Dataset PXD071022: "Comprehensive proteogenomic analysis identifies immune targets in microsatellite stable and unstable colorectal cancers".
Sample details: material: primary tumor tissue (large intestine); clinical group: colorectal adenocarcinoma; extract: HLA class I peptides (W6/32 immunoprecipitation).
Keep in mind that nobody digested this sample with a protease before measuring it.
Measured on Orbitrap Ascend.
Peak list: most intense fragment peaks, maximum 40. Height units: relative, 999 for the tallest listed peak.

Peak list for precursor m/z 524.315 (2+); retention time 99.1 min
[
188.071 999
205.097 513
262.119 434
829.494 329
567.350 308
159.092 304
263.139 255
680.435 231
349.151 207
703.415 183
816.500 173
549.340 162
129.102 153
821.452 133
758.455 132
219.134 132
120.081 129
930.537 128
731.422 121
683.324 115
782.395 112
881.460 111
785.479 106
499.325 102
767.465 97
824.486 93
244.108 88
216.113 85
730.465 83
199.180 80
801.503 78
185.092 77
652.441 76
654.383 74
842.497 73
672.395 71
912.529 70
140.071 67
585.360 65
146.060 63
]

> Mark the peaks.
| m/z | ion |
|---|---|
| 219.134 | y2 +TV |
| 821.452 | y7 |
| 758.455 | b6 |
| 829.494 | b7 +A |
| 930.537 | b8 +T |
| 912.529 | b8-H2O |
| 199.180 | a2 |
| 730.465 | a6 |
| 801.503 | a7 |
| 120.081 | imm F |

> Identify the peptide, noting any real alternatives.
* LLDRFLATV	high, 99%
Apparently also in the isolation window: ETLKLISGW (2+, m/z 523.80): y1 205.097, y2 262.119, y3 349.151, b5 585.360, y6 703.415, b7 785.479, y7 816.500, b8 842.497